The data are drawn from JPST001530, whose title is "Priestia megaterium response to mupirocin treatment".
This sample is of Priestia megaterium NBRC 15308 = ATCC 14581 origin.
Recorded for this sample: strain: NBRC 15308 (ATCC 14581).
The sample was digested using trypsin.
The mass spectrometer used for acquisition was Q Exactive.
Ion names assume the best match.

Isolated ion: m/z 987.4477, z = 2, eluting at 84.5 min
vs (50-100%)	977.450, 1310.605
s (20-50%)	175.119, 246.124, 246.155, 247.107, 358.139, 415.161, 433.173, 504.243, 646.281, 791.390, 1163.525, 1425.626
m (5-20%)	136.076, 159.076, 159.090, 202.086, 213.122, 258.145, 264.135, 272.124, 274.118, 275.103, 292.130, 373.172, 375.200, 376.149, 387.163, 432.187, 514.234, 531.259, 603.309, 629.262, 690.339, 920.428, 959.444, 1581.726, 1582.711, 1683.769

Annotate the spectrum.
175.119: y1 +R, 246.155: y2 +A, 375.200: y3 +E, 504.243: y4 +E, 603.309: y5 +V, 690.339: y6 +S, 791.390: y7 +T, 920.428: y8 +E, 977.450: y9 +G, 1163.525: y10 +W, 1310.605: y11 +F, 1425.626: y12 +D, 1581.726: y14 +GV, 292.130: b2 +QY, 959.444: y9-18, 274.118: b2-18, 275.103: b2-17, 376.149: b3-17, 432.187: b4-18, 433.173: b4-17, 531.259: b5-18, 646.281: b6-18, 264.135: a2, 159.076: internal TG, 258.145: internal TGV, 272.124: internal GVD, 373.172: internal TGVD, 136.076: immonium Y, 159.090: immonium W

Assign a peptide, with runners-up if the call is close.
QYTGVDFWGETSVEEAR
Confidence: 99%
Alternative assignments: -

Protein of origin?
Lysine--tRNA ligase (lysS, A0A0B6AJP7), residues 326 to 342.